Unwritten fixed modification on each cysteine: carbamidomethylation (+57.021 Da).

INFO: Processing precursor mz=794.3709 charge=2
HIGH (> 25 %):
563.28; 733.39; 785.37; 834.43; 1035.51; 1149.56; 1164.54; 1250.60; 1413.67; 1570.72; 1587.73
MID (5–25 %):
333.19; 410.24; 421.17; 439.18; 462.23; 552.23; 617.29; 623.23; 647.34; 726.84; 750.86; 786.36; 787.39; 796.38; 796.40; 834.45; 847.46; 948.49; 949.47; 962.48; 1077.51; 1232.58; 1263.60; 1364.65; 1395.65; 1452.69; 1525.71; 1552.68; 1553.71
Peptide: SSYTNSNTGLTEWK - high, 99%
Theoretical neutral mass: 1586.7213 Da
Matched intensity: 62%
Backbone bonds with an ion: 11 of 13
Protein: Uncharacterized protein (A0A6M4B9K2)
Location: 439-452
Assignments:
ion	m/z
y2	333.19
y3	462.23
y4	563.28
y6	733.39
y7	834.43
y8	948.49
y9	1035.51
y10	1149.56
y11	1250.60
y12	1413.67
y13^2	750.86
b4	439.18
y11-H2O	1232.58
y11-NH3^2	617.29
y12-H2O	1395.65
b4-H2O	421.17
b6-NH3	623.23
precursor-H2O^2	785.37
precursor	1587.73

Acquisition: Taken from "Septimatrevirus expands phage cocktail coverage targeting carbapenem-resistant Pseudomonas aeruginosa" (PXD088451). Peptides were produced with trypsin as the protease. Mass spectrometer: timsTOF HT.